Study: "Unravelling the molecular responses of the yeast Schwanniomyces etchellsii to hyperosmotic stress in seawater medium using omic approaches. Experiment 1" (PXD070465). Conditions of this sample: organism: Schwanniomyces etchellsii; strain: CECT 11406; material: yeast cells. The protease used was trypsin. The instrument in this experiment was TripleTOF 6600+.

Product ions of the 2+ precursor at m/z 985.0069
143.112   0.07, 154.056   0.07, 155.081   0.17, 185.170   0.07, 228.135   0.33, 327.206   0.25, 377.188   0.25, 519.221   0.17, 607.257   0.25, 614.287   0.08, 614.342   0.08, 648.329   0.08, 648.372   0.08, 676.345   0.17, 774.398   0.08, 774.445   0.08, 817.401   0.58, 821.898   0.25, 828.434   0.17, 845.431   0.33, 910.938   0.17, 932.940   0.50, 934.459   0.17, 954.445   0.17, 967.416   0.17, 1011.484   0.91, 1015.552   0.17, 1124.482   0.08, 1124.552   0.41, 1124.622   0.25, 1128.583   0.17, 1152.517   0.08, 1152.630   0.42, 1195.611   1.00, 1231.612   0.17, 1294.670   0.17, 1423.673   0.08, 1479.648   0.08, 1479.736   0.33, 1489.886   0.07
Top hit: LNVYGGAVALGHPLGC[Carbamidomethyl]SGAR (0.99)
Monoisotopic mass: 1968.0000 Da; Error: -0.4 ppm; Bonds covered: 10 of 19; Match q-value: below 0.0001; Observed mass: 1967.999 Da; Order not fixed by the main ion series: L1-N2, G5-A7, P13-L14, G15-R20
Fragment annotation:
y6 607.257
y8 817.401
y9 954.445
y10 1011.484
y11 1124.552
y12 1195.611
y13 1294.670
y16 1479.736
y17++ 821.898
b2 228.135
b3 327.206
b11 1015.552
b12 1152.630
b9-NH3 828.434
a12 1124.622